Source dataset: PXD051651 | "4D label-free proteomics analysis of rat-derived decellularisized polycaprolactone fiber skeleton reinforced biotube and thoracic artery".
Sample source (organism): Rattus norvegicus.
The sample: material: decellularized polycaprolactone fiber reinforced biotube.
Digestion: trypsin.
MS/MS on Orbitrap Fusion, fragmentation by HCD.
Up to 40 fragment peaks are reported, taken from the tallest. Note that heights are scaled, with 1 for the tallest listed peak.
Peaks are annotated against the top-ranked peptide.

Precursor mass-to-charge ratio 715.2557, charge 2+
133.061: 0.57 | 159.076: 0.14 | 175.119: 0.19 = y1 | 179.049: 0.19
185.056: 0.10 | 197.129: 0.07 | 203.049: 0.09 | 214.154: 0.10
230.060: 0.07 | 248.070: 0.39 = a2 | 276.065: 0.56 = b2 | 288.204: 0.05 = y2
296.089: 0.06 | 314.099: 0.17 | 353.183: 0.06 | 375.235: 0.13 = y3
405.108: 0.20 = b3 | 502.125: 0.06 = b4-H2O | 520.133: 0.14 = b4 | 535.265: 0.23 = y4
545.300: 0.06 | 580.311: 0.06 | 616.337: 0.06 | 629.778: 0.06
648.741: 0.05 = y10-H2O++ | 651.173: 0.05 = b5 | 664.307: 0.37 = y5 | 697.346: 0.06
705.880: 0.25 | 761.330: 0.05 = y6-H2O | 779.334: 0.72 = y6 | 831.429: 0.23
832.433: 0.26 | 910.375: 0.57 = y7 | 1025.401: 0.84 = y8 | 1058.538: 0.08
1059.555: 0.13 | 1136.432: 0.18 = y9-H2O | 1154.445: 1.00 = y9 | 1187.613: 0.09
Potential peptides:
1. N(deam)C(cam)EDMDEC(cam)SIR (99%)
Molecular formula: C52H84N16O25S3; Matched intensity: 66%; Bonds covered: 9 of 10; Neutral mass: 1428.497 Da; Stretches of unproven order: N1-C2